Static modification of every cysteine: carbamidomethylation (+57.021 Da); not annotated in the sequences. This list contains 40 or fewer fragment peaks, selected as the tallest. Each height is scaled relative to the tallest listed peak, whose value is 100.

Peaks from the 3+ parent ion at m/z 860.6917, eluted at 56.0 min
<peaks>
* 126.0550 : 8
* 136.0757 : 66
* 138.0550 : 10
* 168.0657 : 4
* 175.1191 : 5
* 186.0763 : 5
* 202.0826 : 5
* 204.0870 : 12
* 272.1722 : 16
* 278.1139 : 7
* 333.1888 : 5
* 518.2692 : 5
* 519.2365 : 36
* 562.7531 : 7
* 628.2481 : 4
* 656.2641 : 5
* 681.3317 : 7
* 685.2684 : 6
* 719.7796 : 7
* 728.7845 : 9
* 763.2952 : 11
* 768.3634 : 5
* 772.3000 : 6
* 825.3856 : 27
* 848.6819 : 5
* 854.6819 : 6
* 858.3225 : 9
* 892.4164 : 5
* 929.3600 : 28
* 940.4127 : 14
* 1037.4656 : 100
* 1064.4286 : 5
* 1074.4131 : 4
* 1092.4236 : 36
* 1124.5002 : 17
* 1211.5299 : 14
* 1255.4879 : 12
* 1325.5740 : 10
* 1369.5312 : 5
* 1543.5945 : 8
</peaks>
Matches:
1. SSHSQESDAYYNSSPDGSYNAGTR	99%
Mods: none
Calculated monoisotopic mass: 2579.0433 Da
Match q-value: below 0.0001
Measured neutral mass: 2579.053 Da
Fragment assignments:
<peaks>
* 126.0550 : 8 = n/a
* 136.0757 : 66 = Y immonium
* 138.0550 : 10 = n/a
* 168.0657 : 4 = n/a
* 175.1191 : 5 = y1
* 186.0763 : 5 = n/a
* 202.0826 : 5 = NS internal
* 204.0870 : 12 = n/a
* 272.1722 : 16 = n/a
* 278.1139 : 7 = YN internal
* 333.1888 : 5 = y3
* 518.2692 : 5 = y5
* 519.2365 : 36 = y10²⁺
* 562.7531 : 7 = y11²⁺
* 628.2481 : 4 = b11²⁺
* 656.2641 : 5 = b6
* 681.3317 : 7 = y6
* 685.2684 : 6 = b12²⁺
* 719.7796 : 7 = b13-H2O²⁺
* 728.7845 : 9 = b13²⁺
* 763.2952 : 11 = b14-H2O²⁺
* 768.3634 : 5 = y7
* 772.3000 : 6 = b14²⁺
* 825.3856 : 27 = y8
* 848.6819 : 5 = n/a
* 854.6819 : 6 = prec-H2O³⁺
* 858.3225 : 9 = b8
* 892.4164 : 5 = n/a
* 929.3600 : 28 = b9
* 940.4127 : 14 = y9
* 1037.4656 : 100 = y10
* 1064.4286 : 5 = a10
* 1074.4131 : 4 = b10-H2O
* 1092.4236 : 36 = b10
* 1124.5002 : 17 = y11
* 1211.5299 : 14 = y12
* 1255.4879 : 12 = b11
* 1325.5740 : 10 = y13
* 1369.5312 : 5 = b12
* 1543.5945 : 8 = b14
</peaks>

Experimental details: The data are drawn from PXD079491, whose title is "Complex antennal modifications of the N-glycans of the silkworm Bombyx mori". The sample under study is from Bombyx mori. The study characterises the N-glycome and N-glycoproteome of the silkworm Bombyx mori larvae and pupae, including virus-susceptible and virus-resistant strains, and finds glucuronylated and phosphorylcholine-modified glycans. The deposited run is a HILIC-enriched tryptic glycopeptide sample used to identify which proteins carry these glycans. Recorded for this sample: extract: HILIC glycopeptide enrichment, trypsin in-solution digest. Digestion enzyme: trypsin. Recorded with HCD fragmentation (instrument: Q Exactive HF).